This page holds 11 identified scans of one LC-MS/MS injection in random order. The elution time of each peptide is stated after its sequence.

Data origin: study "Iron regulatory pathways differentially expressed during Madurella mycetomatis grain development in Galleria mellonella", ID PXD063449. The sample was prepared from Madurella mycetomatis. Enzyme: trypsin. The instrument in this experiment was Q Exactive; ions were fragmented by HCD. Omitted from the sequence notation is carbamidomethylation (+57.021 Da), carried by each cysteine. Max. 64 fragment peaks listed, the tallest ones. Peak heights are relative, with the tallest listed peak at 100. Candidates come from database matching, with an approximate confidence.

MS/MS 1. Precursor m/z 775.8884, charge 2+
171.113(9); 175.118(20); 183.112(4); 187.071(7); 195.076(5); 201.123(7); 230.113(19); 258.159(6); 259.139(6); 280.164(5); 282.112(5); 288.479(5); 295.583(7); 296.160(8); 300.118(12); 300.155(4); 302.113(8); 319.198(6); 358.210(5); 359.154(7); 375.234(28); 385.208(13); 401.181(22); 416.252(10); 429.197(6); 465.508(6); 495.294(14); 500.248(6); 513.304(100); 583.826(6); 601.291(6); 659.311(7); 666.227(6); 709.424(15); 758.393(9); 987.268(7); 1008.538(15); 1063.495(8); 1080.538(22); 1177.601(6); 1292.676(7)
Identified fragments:
319.198  y3+ +TAK
416.252  y4+ +P
513.304  y5+ +P
709.424  y7+ +PV
1008.538  y10+ +PSD
171.113  b2+ +LG
300.155  b3+ +E
429.197  b4+ +E
201.123  y2-NH3+
495.294  y5-H2O+
296.160  internal PPT
300.118  internal PSD
Suggested sequence: LGEENPSDPVPPTAK
Assignment confidence: confident
Elution time: 26.1 minutes

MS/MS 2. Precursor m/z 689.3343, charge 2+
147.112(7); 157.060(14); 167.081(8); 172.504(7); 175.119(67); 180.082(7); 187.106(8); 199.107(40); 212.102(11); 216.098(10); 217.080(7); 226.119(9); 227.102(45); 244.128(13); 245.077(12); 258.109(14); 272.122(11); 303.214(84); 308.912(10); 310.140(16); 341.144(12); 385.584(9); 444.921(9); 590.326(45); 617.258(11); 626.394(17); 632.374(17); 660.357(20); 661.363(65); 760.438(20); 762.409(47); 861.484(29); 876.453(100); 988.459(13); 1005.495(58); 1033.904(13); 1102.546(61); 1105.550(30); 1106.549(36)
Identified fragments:
175.119  y1+ +R
590.326  y5+
661.363  y6+ +A
762.409  y7+ +T
876.453  y8+ +N
1005.495  y9+ +E
1102.546  y10+ +P
157.060  b2-H2O+
258.109  b3-H2O+
199.107  internal TP
216.098  internal NT
227.102  internal PE
341.144  internal PEN
Suggested sequence: SSTPENTASSLQR
Assignment confidence: confident
Elution time: 20.6 minutes

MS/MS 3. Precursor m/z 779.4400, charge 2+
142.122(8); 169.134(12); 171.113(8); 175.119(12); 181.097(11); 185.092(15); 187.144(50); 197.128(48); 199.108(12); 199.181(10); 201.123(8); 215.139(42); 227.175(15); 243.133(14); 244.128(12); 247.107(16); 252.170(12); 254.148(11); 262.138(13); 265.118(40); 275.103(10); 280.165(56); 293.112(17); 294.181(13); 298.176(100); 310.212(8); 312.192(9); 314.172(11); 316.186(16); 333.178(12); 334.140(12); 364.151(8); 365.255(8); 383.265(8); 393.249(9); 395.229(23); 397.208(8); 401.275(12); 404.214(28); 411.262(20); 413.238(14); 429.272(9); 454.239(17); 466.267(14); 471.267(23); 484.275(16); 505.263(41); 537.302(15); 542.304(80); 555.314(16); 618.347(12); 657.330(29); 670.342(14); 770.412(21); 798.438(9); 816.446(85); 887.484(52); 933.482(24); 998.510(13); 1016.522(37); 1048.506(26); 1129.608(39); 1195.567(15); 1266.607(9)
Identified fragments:
262.138  y2+ +DK
333.178  y3+ +A
404.214  y4+ +A
505.263  y5+ +T
618.347  y6+ +L
816.446  y8+ +PT
887.484  y9+ +A
1016.522  y10+ +E
1129.608  y11+ +L
215.139  b2+ +LT
316.186  b3+ +T
429.272  b4+ +I
244.128  y2-H2O+
798.438  y8-H2O+
998.510  y10-H2O+
197.128  b2-H2O+
298.176  b3-H2O+
411.262  b4-H2O+
187.144  a2+
401.275  a4+
171.113  internal PT-CO
181.097  internal PT-H2O
199.108  internal PT
199.181  internal IL-CO
227.175  internal IL
243.133  internal LE
294.181  internal PTL-H2O
312.192  internal PTL
314.172  internal LEA
413.238  internal PTLT
484.275  internal PTLTA
555.314  internal PTLTAA
Suggested sequence: LTTILEAPTLTAADK
Assignment confidence: confident
Elution time: 56.5 minutes

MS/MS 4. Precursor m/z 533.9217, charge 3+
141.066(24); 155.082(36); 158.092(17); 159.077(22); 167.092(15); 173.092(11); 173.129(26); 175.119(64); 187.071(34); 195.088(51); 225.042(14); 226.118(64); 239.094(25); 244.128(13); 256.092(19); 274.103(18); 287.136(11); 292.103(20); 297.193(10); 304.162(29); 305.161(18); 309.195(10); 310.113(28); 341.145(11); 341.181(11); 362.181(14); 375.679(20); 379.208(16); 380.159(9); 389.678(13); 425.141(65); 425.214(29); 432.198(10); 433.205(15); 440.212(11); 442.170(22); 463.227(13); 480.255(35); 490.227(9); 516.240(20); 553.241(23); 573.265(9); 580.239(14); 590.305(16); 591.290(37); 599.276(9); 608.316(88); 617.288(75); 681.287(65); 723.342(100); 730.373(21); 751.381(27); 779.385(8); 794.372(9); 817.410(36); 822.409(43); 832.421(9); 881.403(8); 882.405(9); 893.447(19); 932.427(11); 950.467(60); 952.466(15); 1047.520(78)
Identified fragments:
175.119  y1+ +R
379.208  y3+ +GF
480.255  y4+ +T
608.316  y5+ +Q
723.342  y6+ +D
822.409  y7+ +V
893.447  y8+ +A
950.467  y9+ +G
1047.520  y10+ +P
195.088  b2+ +HG
310.113  b3+ +D
425.141  b4+ +D
553.241  b5+ +K
389.678  b8++ +PGA
158.092  y1-NH3+
305.161  y2-NH3+
463.227  y4-NH3+
590.305  y5-H2O+
591.290  y5-NH3+
292.103  b3-H2O+
167.092  a2+
141.066  internal TG-H2O
155.082  internal PG
159.077  internal TG
226.118  internal PGA
244.128  internal DK
287.136  internal QTG
341.181  internal DKP
440.212  internal PGAVD
Suggested sequence: HGDDKPGAVDQTGFR
Assignment confidence: confident
Elution time: 19.8 minutes

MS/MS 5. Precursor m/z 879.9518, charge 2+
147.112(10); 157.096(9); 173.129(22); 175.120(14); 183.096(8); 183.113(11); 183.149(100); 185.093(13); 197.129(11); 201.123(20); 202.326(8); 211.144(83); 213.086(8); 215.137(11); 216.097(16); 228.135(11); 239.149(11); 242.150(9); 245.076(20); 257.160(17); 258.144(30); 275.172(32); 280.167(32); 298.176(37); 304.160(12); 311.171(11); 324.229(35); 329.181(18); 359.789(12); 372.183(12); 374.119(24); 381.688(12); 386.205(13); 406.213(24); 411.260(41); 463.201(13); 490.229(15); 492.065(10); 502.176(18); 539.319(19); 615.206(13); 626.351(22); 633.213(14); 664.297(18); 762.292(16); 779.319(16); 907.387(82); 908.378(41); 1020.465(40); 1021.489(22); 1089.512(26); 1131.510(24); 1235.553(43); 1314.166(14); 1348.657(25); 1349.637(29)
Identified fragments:
147.112  y1+ +K
275.172  y2+ +Q
406.213  y3+ +M
664.297  y5+ +EE
779.319  y6+ +D
907.387  y8+ +GA
1020.465  y9+ +I
1235.553  y11+ +SQ
201.123  b2+ +IS
298.176  b3+ +P
411.260  b4+ +I
257.160  y2-H2O+
258.144  y2-NH3+
762.292  y6-NH3+
183.113  b2-H2O+
280.167  b3-H2O+
173.129  a2+
157.096  internal SP-CO
183.149  internal PI-CO
185.093  internal SP
211.144  internal PI
216.097  internal SQ
242.150  internal QI
245.076  internal DE
311.171  internal LSQ-H2O
324.229  internal PIL
329.181  internal LSQ
374.119  internal DEE
386.205  internal SQIG
539.319  internal PILSQ
Suggested sequence: ISPILSQIGADEEMQK
Assignment confidence: confident
Elution time: 54.9 minutes

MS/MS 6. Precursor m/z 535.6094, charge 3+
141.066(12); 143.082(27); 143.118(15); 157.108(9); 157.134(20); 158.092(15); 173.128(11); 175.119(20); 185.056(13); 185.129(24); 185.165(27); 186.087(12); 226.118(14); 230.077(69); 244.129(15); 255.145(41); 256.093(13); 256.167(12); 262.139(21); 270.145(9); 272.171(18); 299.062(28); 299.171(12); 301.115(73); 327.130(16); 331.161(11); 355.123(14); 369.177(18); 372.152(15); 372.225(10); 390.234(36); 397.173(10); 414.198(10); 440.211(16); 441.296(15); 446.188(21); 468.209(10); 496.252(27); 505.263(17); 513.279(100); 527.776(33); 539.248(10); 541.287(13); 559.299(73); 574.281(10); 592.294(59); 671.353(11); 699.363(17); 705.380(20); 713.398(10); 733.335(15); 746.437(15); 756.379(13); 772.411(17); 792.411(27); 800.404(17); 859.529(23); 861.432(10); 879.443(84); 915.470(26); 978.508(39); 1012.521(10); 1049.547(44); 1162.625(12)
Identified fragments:
262.139  y2+ +DK
390.234  y3+ +K
505.263  y4+ +D
592.294  y5+ +S
705.380  y6+ +I
792.411  y7+ +S
879.443  y8+ +S
978.508  y9+ +V
1049.547  y10+ +A
1162.625  y11+ +L
143.082  b2+ +AA
372.152  b4+ +DN
244.129  y2-H2O+
372.225  y3-H2O+
574.281  y5-H2O+
861.432  y8-H2O+
355.123  b4-NH3+
539.248  b6-NH3+
256.167  internal ALA
299.171  internal NAL
301.115  internal ADN
331.161  internal SDK
414.198  internal DNAL
446.188  internal SDKD
Suggested sequence: AADNALAVSSISDKDK
Assignment confidence: confident
Likely also present: RGAIDWTPR (2+), giving y1+ 175.119, y2+ 272.171, b5+ 513.279, y4+ 559.299, b7+ 800.404, y8+ 915.470
Elution time: 24.9 minutes

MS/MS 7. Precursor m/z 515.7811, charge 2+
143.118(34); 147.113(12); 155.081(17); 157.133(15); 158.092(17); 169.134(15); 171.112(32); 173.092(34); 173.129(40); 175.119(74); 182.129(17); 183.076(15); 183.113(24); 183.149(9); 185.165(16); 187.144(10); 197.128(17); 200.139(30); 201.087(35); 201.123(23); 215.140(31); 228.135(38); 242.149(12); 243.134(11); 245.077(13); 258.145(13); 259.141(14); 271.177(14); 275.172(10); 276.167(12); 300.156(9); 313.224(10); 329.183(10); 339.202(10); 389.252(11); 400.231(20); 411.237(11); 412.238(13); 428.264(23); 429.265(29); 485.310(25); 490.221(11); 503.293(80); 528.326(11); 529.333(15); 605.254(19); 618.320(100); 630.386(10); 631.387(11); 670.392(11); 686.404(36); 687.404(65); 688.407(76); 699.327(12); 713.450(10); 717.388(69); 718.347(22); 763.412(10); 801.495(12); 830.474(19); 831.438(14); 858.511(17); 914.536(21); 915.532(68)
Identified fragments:
175.119  y1+ +R
276.167  y2+ +T
389.252  y3+ +L
503.293  y4+ +N
618.320  y5+ +D
717.388  y6+ +V
830.474  y7+ +L
201.087  b2+ +EA
158.092  y1-NH3+
259.141  y2-NH3+
183.076  b2-H2O+
173.092  a2+
329.183  internal NLT
Suggested sequence: EALVDNLTR
Assignment confidence: confident
Elution time: 33.1 minutes

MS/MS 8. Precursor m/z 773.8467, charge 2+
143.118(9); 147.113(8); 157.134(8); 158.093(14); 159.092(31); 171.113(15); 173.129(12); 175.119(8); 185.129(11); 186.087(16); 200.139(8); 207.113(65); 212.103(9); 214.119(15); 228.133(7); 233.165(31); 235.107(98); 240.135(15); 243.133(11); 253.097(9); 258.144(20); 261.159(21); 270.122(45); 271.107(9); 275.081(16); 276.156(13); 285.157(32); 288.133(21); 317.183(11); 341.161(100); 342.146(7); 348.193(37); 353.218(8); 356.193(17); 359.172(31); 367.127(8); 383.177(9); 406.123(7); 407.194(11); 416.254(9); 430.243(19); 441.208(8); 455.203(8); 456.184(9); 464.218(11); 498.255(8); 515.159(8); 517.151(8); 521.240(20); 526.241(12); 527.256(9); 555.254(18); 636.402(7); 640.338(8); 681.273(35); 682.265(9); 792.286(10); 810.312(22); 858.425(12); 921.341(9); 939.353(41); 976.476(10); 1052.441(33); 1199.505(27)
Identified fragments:
147.113  y1+ +K
276.156  y2+ +E
407.194  y3+ +M
464.218  y4+ +G
521.240  y5+ +G
681.273  y6+ +C
810.312  y7+ +E
939.353  y8+ +E
1052.441  y9+ +I
1199.505  y10+ +F
235.107  b2+ +YA
348.193  b3+ +L
258.144  y2-H2O+
921.341  y8-H2O+
207.113  a2+
275.081  internal CGG
406.123  internal CGGM
Suggested sequence: YALFIEECGGMEK
Assignment confidence: confident
Elution time: 53.7 minutes

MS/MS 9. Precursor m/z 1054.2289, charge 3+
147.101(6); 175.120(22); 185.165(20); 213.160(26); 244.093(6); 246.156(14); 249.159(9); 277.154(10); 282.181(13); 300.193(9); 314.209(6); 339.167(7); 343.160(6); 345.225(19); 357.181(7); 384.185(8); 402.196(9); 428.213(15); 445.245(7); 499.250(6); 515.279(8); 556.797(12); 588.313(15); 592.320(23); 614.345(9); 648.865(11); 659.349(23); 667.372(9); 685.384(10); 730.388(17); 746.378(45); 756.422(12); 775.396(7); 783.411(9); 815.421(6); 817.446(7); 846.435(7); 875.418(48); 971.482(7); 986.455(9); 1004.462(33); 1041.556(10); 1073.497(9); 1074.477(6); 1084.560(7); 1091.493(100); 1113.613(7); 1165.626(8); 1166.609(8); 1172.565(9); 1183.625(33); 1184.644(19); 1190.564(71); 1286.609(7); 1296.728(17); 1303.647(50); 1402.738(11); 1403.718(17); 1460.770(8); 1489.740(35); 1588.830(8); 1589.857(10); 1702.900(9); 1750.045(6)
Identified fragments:
175.120  y1+ +R
246.156  y2+ +A
345.225  y3+ +V
588.313  y5+ +NE
659.349  y6+ +A
746.378  y7+ +S
875.418  y8+ +E
1004.462  y9+ +E
1091.493  y10+ +S
1190.564  y11+ +V
1303.647  y12+ +L
1402.738  y13+ +V
1489.740  y14+ +S
1588.830  y15+ +V
213.160  b2+ +VI
314.209  b3+ +T
515.279  b6+ +SGG
614.345  b7+ +V
685.384  b8+ +A
756.422  b9+ +A
1041.556  b12+ +GLD
1183.625  b14+ +AA
1296.728  b15+ +L
986.455  y9-H2O+
1073.497  y10-H2O+
1074.477  y10-NH3+
1172.565  y11-H2O+
1286.609  y12-NH3+
667.372  b8-H2O+
1165.626  b14-H2O+
185.165  a2+
244.093  internal NE
249.159  internal LY-CO
277.154  internal LY
282.181  internal LVS-H2O
300.193  internal LVS
343.160  internal NEV
Suggested sequence: VITSGGVAAGLDAALYLVSVLVSEESANEVAR
Assignment confidence: confident
Elution time: 111.1 minutes

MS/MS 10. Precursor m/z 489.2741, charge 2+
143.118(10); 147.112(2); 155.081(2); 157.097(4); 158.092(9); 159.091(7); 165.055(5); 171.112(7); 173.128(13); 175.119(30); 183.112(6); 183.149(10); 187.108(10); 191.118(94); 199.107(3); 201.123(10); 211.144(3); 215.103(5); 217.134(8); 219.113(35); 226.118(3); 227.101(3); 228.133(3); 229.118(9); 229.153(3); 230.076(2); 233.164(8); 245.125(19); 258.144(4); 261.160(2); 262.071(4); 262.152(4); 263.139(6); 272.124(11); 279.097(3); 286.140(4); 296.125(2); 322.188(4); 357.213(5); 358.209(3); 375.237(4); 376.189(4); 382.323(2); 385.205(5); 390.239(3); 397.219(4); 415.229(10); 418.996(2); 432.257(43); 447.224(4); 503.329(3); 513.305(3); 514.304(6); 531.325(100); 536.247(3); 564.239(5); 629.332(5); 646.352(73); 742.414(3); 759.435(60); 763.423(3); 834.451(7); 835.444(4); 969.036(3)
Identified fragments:
175.119  y1+ +R
262.152  y2+ +S
375.237  y3+ +L
432.257  y4+ +G
531.325  y5+ +V
646.352  y6+ +D
759.435  y7+ +L
219.113  b2+ +AF
447.224  b4+ +LD
158.092  y1-NH3+
245.125  y2-NH3+
358.209  y3-NH3+
415.229  y4-NH3+
742.414  y7-NH3+
191.118  a2+
143.118  internal GL-CO
157.097  internal VG
171.112  internal GL
173.128  internal LS-CO
183.112  internal LS-H2O
187.108  internal DV-CO
201.123  internal LS
215.103  internal DV
229.118  internal LD
233.164  internal FL-CO
258.144  internal GLS
261.160  internal FL
272.124  internal DVG
357.213  internal VGLS
376.189  internal FLD
385.205  internal LDVG
Suggested sequence: AFLDVGLSR
Assignment confidence: confident
Elution time: 50.2 minutes

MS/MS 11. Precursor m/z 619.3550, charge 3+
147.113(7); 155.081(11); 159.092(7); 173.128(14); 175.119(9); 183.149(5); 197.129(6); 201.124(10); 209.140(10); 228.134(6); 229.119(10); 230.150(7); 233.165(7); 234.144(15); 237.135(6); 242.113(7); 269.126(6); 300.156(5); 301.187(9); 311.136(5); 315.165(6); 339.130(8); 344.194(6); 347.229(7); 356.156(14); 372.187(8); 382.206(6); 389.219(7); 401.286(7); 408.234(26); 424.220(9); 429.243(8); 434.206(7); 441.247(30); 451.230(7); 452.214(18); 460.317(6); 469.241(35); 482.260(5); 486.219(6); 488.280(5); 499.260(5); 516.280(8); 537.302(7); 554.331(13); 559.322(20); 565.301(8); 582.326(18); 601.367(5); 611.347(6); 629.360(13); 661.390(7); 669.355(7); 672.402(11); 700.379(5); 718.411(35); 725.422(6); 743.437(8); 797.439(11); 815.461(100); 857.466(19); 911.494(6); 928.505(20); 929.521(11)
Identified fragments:
147.113  y1+ +K
234.144  y2+ +S
347.229  y3+ +L
460.317  y4+ +L
661.390  y6+ +SN
718.411  y7+ +G
815.461  y8+ +P
408.234  y8++
230.150  b2+ +TK
301.187  b3+ +A
429.243  b4+ +Q
516.280  b5+ +S
629.360  b6+ +I
857.466  b8+ +LD
928.505  b9+ +A
797.439  y8-H2O+
499.260  b5-NH3+
611.347  b6-H2O+
725.422  b7-NH3+
911.494  b9-NH3+
488.280  a5+
601.367  a6+
155.081  internal PG
173.128  internal SI-CO
201.124  internal SI
228.134  internal NL
229.119  internal LD
242.113  internal PGS
300.156  internal LDA
315.165  internal SNL
356.156  internal PGSN
372.187  internal GSNL
469.241  internal PGSNL
582.326  internal PGSNLL
Suggested sequence: TKAQSILDALPGSNLLSK
Assignment confidence: confident
Elution time: 62.5 minutes